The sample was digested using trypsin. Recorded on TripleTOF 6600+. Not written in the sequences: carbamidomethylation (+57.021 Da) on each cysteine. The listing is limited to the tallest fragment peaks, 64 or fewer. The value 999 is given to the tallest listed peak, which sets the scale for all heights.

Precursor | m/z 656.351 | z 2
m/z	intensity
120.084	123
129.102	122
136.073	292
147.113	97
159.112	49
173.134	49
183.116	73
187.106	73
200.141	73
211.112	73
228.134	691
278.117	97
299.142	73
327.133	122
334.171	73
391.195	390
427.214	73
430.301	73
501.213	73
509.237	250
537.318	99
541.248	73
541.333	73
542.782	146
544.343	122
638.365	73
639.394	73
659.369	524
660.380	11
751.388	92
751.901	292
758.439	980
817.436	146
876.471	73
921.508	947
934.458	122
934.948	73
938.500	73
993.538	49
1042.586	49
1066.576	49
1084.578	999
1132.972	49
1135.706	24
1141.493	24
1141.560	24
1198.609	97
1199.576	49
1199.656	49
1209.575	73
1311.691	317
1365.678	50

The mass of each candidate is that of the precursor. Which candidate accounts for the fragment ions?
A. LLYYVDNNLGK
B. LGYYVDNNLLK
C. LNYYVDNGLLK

Which one? C, LNYYVDNGLLK. Series b and y, matched ions: 2 for A, 3 for B and 11 for C.

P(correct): 0.99
Annotated peaks: 147.11 [y1], 430.30 [y4], 544.34 [y5], 659.37 [y6], 758.44 [y7], 921.51 [y8], 1084.58 [y9], 542.78 [y9²⁺], 1198.61 [y10], 228.13 [b2], 391.20 [b3], 129.10 [y1-H2O], 200.14 [a2], 1311.69 [prec], 327.13 [YY internal], 136.07 [Y immonium]